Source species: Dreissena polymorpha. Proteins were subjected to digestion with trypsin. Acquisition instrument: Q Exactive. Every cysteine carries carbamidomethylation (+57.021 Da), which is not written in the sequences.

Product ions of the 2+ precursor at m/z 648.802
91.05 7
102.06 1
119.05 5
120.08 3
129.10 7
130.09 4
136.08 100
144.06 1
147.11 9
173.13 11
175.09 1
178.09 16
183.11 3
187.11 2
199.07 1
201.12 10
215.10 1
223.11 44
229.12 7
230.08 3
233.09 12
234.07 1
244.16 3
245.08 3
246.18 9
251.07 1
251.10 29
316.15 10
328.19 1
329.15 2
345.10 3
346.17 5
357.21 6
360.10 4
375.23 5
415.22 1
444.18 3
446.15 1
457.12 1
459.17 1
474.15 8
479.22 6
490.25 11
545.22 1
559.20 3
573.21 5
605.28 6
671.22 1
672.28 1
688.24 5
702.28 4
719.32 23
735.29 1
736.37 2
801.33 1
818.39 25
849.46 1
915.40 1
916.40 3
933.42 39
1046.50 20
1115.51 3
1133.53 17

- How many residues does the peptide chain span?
  Its length is 11 residues.

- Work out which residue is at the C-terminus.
  Lysine (K).

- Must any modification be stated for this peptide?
  None.

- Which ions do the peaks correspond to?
  Imm-Y: 136.08
a2: 223.11
y8: 933.42
b2: 251.10
y7: 818.39
y6: 719.32
y9: 1046.50
y10: 1133.53
b2-H2O: 233.09
int(SL-CO): 173.13
y4: 490.25
int(SLD): 316.15
int(SL): 201.12
y1: 147.11
y2: 246.18
int(NDDE): 474.15
y1-H2O: 129.10
int(LD): 229.12
b4: 479.22
y5: 605.28
y3-H2O: 357.21
b3-H2O: 346.17
y3: 375.23
y1-NH3: 130.09
int(DDE): 360.10
int(ND): 230.08
int(SL-H2O): 183.11
int(NDD): 345.10
y10-H2O: 1115.51
int(DE): 245.08
int(DVN): 329.15
int(DV-CO): 187.11
int(DV): 215.10
int(DDEV): 459.17
int(LDV): 328.19
Imm-E: 102.06
int(SLDV): 415.22

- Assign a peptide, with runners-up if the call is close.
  {"YSLDVNDDEVK": "99%"}

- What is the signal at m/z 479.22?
  The peak at m/z 479.22 is assigned to b4, which represents the first 4 residues (YSLD), charge 1+.

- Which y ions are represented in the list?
  y1, y2, y3, y4, y5, y6, y7, y8, y9 and y10.

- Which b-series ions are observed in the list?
  b2 and b4.